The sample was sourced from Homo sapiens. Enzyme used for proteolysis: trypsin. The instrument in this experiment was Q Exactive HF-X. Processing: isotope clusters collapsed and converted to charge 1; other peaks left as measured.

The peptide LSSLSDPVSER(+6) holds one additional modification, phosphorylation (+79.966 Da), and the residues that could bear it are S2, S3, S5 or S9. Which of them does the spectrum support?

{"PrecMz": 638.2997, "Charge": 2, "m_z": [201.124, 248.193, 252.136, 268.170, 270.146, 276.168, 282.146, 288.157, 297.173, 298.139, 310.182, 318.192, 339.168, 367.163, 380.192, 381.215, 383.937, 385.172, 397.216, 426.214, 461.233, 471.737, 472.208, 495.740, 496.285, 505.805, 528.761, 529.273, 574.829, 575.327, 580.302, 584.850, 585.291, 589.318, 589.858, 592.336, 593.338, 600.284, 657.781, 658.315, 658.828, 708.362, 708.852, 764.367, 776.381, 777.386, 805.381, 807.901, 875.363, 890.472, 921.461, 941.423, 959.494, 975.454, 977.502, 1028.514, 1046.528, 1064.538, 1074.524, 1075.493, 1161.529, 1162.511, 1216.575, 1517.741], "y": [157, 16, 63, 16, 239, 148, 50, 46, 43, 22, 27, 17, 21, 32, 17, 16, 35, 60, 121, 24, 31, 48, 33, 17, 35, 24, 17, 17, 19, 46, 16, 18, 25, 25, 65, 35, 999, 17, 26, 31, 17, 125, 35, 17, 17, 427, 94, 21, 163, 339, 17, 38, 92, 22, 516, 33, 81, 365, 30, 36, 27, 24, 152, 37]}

Compatible with b3 at 288.157 and y7 at 875.363: S5. Not compatible: S3. It is S5, and not S2, that fits b2 at 201.124, b3 at 288.157 and y7 at 875.363. The signal assigned to y3 at 397.216, y5 at 593.338 and y6 at 708.362 is compatible with S5 and not with S9. The modification is assigned to S5: LSSLS(ph)DPVSER(+6).

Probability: 0.99
Marked peaks: b2 = 201.124 | b3-H2O = 270.146 | b3 = 288.157 | y5²⁺ = 297.173 | y2 = 310.182 | y3-NH3 = 380.192 | y3 = 397.216 | y4 = 496.285 | y5-H2O = 575.327 | b6-H3PO4 = 585.291 | prec-H3PO4²⁺ = 589.318 | y5 = 593.338 | y6 = 708.362 | y7-H3PO4 = 777.386 | y7 = 875.363 | y8-H3PO4 = 890.472 | y9-H3PO4 = 977.502 | y10-H3PO4 = 1064.538 | y9 = 1075.493 | y10 = 1162.511